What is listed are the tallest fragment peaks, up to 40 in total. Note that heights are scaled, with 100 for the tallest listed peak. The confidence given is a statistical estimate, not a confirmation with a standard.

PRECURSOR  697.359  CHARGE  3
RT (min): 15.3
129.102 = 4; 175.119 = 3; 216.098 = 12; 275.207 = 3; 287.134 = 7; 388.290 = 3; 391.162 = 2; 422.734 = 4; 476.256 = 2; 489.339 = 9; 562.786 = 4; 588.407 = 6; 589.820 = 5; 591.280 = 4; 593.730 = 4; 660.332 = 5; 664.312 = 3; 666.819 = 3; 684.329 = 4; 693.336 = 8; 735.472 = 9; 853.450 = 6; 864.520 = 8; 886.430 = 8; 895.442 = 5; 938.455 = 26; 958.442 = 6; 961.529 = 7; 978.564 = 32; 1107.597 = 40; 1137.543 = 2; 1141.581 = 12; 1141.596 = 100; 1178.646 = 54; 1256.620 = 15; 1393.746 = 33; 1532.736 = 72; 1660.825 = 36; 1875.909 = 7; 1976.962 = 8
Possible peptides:
  LTSQKFEDPAEGEEVVRR [0.99]
Theoretical neutral mass: 2089.0440 Da; Cleavages seen: 9 of 17; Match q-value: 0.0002; Protein: H(+)-transporting two-sector ATPase (CHLRE_10g461050v5, A8I164); Taxon: Chlamydomonas reinhardtii
What each peak is: 175.119 (y1), 216.098 (int(SQ)), 422.734 (y7²⁺), 562.786 (y10-NH3²⁺), 684.329 (y12-H2O²⁺), 693.336 (y12²⁺), 886.430 (y15-NH3²⁺), 938.455 (y16²⁺), 1141.596 (y10), 1256.620 (y11), 1532.736 (y13), 1660.825 (y14), 1875.909 (y16), 1976.962 (y17)

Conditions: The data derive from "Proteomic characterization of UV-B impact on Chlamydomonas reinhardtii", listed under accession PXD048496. The sample was obtained from Chlamydomonas reinhardtii. Sample details: material: cells, membrane-enriched pellet; treatment: UV-B; time: 16 h; medium: High Salt Medium. The proteins had been digested by trypsin. Acquisition instrument: Q Exactive HF.